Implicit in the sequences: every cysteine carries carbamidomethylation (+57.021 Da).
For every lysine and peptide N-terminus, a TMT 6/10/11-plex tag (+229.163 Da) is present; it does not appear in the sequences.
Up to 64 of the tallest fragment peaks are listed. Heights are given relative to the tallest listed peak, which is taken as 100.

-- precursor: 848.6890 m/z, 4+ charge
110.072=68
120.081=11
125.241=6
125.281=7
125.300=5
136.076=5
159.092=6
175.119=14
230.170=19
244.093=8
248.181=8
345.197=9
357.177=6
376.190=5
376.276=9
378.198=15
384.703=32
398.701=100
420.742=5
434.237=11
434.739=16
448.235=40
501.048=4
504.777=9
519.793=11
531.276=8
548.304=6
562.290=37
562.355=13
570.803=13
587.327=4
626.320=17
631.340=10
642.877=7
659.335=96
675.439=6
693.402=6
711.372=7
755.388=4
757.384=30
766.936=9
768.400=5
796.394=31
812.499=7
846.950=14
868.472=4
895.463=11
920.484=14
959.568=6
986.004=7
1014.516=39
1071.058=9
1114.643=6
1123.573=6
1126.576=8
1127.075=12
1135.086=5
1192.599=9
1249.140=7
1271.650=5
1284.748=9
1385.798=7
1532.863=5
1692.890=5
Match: DWQHVIDQIGMFCFTGLKPEQVER - almost certain, 99%
Bonds covered: 18 of 23 | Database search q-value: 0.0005 | Organism: Gadus morhua | Precursor neutral mass: 3390.727 Da
Peaks accounted for: y1+ = 175.119, y6+ = 757.384, y7+ = 1114.643, y9+ = 1284.748, y9++ = 642.877, y10+ = 1385.798, y10++ = 693.402, y11+ = 1532.863, y11++ = 766.936, y12+ = 1692.890, y12++ = 846.950, y13++ = 920.484, y14++ = 986.004, y15++ = 1014.516, y16++ = 1071.058, y17++ = 1135.086, y18++ = 1192.599, y19++ = 1249.140, b1+ = 345.197, b2+ = 531.276, b3+ = 659.335, b4+ = 796.394, b4++ = 398.701, b5+ = 895.463, b5++ = 448.235, b6++ = 504.777, b7+ = 1123.573, b7++ = 562.290, b8++ = 626.320, b10++ = 711.372, y17-NH3++ = 1126.576, a3+ = 631.340, a4+ = 768.400, internal-DQ = 244.093, internal-IDQ = 357.177, immonium H = 110.072, immonium F = 120.081, immonium W = 159.092, cleaved tag = 230.170, y17-NH3++ 13C = 1127.075

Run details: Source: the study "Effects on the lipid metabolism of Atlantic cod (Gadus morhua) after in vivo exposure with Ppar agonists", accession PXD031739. Taxon: Gadus morhua. Juvenile male Atlantic cod were injected with the Ppar agonists WY-14,643 or GW501516 at low and high dose, or with solvent control. Liver proteomics with TMT 10-plex labelling was used to study effects on lipid metabolism. Experimental condition: material: liver. Protease used: trypsin. The mass spectrometer used was Q Exactive, with HCD as the fragmentation method.